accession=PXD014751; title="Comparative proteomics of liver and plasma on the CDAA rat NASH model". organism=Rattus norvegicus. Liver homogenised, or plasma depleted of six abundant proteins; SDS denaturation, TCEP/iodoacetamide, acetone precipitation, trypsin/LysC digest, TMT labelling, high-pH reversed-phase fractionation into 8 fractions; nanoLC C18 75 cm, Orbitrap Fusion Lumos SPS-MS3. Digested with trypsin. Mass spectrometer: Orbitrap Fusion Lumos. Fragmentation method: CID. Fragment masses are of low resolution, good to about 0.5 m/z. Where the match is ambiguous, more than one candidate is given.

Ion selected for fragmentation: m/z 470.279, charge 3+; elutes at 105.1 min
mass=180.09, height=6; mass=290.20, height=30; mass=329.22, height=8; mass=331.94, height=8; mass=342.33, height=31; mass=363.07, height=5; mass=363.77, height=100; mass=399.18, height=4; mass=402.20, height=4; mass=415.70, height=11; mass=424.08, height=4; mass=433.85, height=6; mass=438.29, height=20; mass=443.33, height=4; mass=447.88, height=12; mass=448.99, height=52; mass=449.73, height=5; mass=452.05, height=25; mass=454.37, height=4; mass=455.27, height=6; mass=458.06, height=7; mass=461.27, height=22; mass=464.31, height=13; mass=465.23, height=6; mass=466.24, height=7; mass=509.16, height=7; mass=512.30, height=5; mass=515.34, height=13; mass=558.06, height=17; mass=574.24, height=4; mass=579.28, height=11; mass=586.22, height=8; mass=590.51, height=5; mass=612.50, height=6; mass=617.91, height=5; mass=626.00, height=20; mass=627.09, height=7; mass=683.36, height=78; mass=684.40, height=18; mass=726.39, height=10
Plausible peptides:
1) (tmt)-VHLM(ox)PALVQR | very high, 99%
Formula: C60[13C]4H110N17[15N]O15S
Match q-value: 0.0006
Neutral mass: 1407.815 Da
Fragment ions: b(3)++ 290.20; b(1) 329.22; y(6)++ 342.33; b(4)++ 363.77; y(3) 402.20; y(7)++ 415.70; a(2) 438.29; b(6)++ 447.88; prec-H2O+++ 464.31; b(2) 466.24; y(4) 515.34; b(3) 579.28; y(5) 586.22; b(9)++ 617.91; y(6) 683.36; y(6) M+1 684.40; b(4) 726.39